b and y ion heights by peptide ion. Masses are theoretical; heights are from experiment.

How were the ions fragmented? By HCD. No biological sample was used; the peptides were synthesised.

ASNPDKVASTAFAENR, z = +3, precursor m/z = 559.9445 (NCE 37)
159.076 : 12% b2
175.119 : 17% y1
245.124 : 2% y4^2+
273.119 : 5% b3
289.162 : 41% y2
318.659 : 6% y5^2+
392.203 : 1% b8^2+
418.204 : 33% y3
485.199 : 3% b5
489.242 : 86% y4
595.296 : 1% b12^2+
597.317 : 4% y11^2+
613.294 : 4% b6
636.310 : 100% y5
695.336 : 4% b14^2+
703.357 : 3% y13^2+
707.347 : 38% y6
712.362 : 13% b7
783.400 : 8% b8
808.395 : 13% y7
870.432 : 3% b9
895.427 : 20% y8
966.464 : 28% y9
971.479 : 2% b10
1042.516 : 2% b11
1065.532 : 11% y10
1193.627 : 2% y11

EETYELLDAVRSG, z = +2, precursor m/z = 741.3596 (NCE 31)
259.092 : 32% b2
319.172 : 30% y3
360.140 : 21% b3
418.241 : 18% y4
489.278 : 47% y5
523.203 : 7% b4
604.305 : 97% y6
652.246 : 8% b5
717.389 : 100% y7
765.330 : 5% b6
830.473 : 96% y8
959.516 : 74% y9
1122.579 : 41% y10
1223.627 : 33% y11

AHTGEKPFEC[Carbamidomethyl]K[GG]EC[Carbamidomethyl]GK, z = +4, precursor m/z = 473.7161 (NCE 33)
147.113 : 8% y1
204.134 : 26% y2
209.103 : 100% b2
310.151 : 15% b3
361.185 : 4% b7^2+
364.165 : 44% y3
367.172 : 5% b4
368.176 : 4% y5^2+
391.167 : 3% y8^3+
466.216 : 3% y10^3+
493.208 : 39% y4
496.215 : 14% b5
499.241 : 7% b9^2+
563.577 : 14% b13^3+
579.256 : 14% b10^2+
582.584 : 7% b14^3+
624.310 : 9% b6
634.774 : 15% y9^2+
698.821 : 5% y10^2+
735.345 : 12% y5
763.342 : 15% y11^2+
791.853 : 4% y12^2+
895.376 : 4% y6

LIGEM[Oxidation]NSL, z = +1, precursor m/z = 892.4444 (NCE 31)
227.175 : 34% b2
284.197 : 38% b3
333.177 : 23% y3
413.239 : 66% b4
480.212 : 100% y4
560.275 : 34% b5
666.276 : 34% y6
674.318 : 29% b6
761.350 : 40% b7
779.360 : 19% y7

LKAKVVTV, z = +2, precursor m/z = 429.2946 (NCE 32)
118.086 : 57% y1
219.134 : 100% y2
242.186 : 26% b2
270.697 : 1% b5^2+
313.223 : 9% b3
318.202 : 5% y3
320.231 : 6% b6^2+
370.755 : 11% b7^2+
372.753 : 38% y7^2+
417.271 : 4% y4
441.318 : 10% b4
540.387 : 21% b5
545.366 : 14% y5
616.403 : 94% y6
639.455 : 30% b6
740.503 : 22% b7
744.498 : 36% y7

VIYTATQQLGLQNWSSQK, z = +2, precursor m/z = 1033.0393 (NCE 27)
147.113 : 3% y1
213.160 : 21% b2
275.171 : 3% y2
362.203 : 18% y3
376.223 : 12% b3
449.235 : 35% y4
477.271 : 12% b4
548.308 : 10% b5
635.315 : 17% y5
649.356 : 2% b6
708.865 : 3% y12^2+
749.358 : 28% y6
759.389 : 9% y13^2+
777.414 : 11% b7
845.431 : 3% y15^2+
877.416 : 28% y7
905.473 : 20% b8
926.963 : 10% y16^2+
990.500 : 13% y8
1018.557 : 14% b9
1047.522 : 100% y9
1075.578 : 3% b10
1160.606 : 55% y10
1288.664 : 37% y11
1416.723 : 21% y12
1517.771 : 39% y13
1588.808 : 17% y14
1616.843 : 3% b14
1689.855 : 11% y15
1852.919 : 2% y16

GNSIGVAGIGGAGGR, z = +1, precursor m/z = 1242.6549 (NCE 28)
175.119 : 100% y1
232.140 : 18% y2
259.104 : 13% b3
289.162 : 25% y3
360.199 : 28% y4
417.220 : 40% y5
474.242 : 38% y6
587.326 : 13% y7
644.347 : 68% y8
656.336 : 12% b8
715.385 : 43% y9
769.420 : 50% b9
814.453 : 30% y10
871.474 : 52% y11
883.463 : 12% b11
954.500 : 36% b12
984.559 : 32% y12
1068.543 : 22% b14
1071.591 : 47% y13
1185.633 : 33% y14

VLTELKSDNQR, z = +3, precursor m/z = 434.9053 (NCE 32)
175.119 : 7% y1
213.160 : 16% b2
303.178 : 3% y2
374.191 : 23% y6^2+
417.220 : 27% y3
430.733 : 32% y7^2+
495.254 : 7% y8^2+
532.247 : 14% y4
545.778 : 55% y9^2+
602.320 : 17% y10^2+
619.279 : 100% y5
747.374 : 47% y6
860.458 : 28% y7
989.501 : 6% y8

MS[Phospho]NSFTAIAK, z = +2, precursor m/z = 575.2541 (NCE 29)
147.113 : 63% y1
218.150 : 91% y2
299.046 : 15% b2
331.234 : 35% y3
402.271 : 43% y4
503.319 : 100% y5
509.734 : 4% y9^2+
650.387 : 76% y6
737.419 : 85% y7
851.462 : 42% y8
1018.461 : 28% y9

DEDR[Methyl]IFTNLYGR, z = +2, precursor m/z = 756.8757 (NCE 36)
175.119 : 37% y1
232.140 : 8% y2
245.077 : 19% b2
360.104 : 12% b3
395.204 : 5% y3
508.288 : 5% y4
530.221 : 4% b4
577.327 : 100% y9^2+
622.331 : 16% y5
634.841 : 87% y10^2+
699.362 : 95% y11^2+
723.378 : 40% y6
870.447 : 76% y7
983.531 : 53% y8
1005.464 : 35% b8
1118.548 : 24% b9
1338.632 : 13% b11

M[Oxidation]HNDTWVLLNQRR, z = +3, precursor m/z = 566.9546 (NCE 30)
175.119 : 6% y1
285.102 : 13% b2
399.145 : 2% b3
400.248 : 3% y6^2+
449.783 : 2% y7^2+
542.822 : 6% y8^2+
573.322 : 2% y4
593.346 : 23% y9^2+
650.860 : 21% y10^2+
707.881 : 100% y11^2+
776.411 : 19% y12^2+
801.298 : 2% b6

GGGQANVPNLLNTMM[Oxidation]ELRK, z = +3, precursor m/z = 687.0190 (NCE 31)
115.050 : 3% b2
147.113 : 4% y1
172.072 : 7% b3
300.130 : 8% b4
303.214 : 3% y2
371.167 : 5% b5
416.298 : 4% y3
485.210 : 1% b6
519.757 : 1% y8^2+
545.341 : 3% y4
576.299 : 3% y9^2+
584.279 : 6% b7
632.841 : 3% y10^2+
689.863 : 5% y11^2+
692.376 : 4% y5
738.389 : 100% y12^2+
787.923 : 13% y13^2+
823.416 : 5% y6
844.945 : 10% y14^2+
880.463 : 13% y15^2+
908.458 : 3% b10
924.464 : 6% y7
1038.507 : 16% y8
1151.591 : 7% y9
1475.771 : 6% y12

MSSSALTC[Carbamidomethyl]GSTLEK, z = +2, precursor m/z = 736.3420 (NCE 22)
147.113 : 8% y1
219.080 : 15% b2
276.155 : 9% y2
306.112 : 3% b3
389.239 : 5% y3
393.144 : 5% b4
464.181 : 19% b5
490.287 : 8% y4
504.755 : 2% y9^2+
540.274 : 2% y10^2+
577.265 : 17% b6
583.790 : 8% y11^2+
627.306 : 20% y12^2+
634.341 : 26% y6
670.822 : 10% y13^2+
678.313 : 8% b7
794.371 : 47% y7
838.343 : 4% b8
895.419 : 100% y8
982.397 : 2% b10
1008.503 : 70% y9
1079.540 : 25% y10
1083.445 : 1% b11
1166.572 : 17% y11
1196.529 : 3% b12
1253.604 : 21% y12
1325.571 : 6% b13
1340.636 : 9% y13

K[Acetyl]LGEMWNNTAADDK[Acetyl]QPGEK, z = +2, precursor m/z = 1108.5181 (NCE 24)
284.197 : 11% b2
333.177 : 2% y3
341.218 : 3% b3
430.230 : 100% y4
470.261 : 14% b4
558.288 : 8% y5
601.301 : 13% b5
728.394 : 11% y6
787.381 : 14% b6
843.421 : 11% y7
901.424 : 10% b7
958.448 : 21% y8
966.923 : 15% y17^2+
1015.467 : 7% b8
1029.485 : 24% y9
1100.522 : 42% y10
1116.514 : 7% b9
1187.551 : 5% b10
1201.570 : 16% y11
1258.589 : 4% b11
1315.612 : 18% y12
1373.615 : 2% b12
1429.655 : 28% y13
1488.642 : 2% b13
1615.735 : 20% y14
1658.748 : 3% b14
1746.775 : 9% y15
1786.807 : 12% b15
1932.839 : 6% y17